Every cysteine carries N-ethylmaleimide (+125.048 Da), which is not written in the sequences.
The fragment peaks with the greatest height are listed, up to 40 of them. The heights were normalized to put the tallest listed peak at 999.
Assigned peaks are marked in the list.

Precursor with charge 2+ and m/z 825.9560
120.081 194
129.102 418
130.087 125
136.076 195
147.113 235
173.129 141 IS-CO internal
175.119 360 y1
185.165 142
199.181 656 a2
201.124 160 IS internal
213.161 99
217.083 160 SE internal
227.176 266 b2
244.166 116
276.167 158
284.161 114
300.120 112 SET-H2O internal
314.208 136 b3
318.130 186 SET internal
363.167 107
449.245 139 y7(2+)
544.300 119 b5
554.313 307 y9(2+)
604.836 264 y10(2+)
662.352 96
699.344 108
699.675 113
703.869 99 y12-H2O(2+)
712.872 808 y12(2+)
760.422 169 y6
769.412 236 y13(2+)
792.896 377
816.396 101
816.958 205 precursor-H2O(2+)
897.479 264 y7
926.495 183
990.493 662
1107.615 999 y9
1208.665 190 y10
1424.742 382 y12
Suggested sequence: IISETPIHEETLLR [confident]
Modified residues: none; Molecular formula: C73H123N19O24; Protein's organism: Drosophila melanogaster; Order not shown by the fragments: P6-I7, E9-L13

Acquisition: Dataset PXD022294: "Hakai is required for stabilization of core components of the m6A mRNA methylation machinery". The biological material was derived from Drosophila melanogaster. Recorded for this sample: strain: S2R+; material: cells; genotype: control knockdown (lacZ dsRNA). The digest was prepared with trypsin. The mass spectrometer used was Q Exactive Plus, with HCD as the fragmentation method.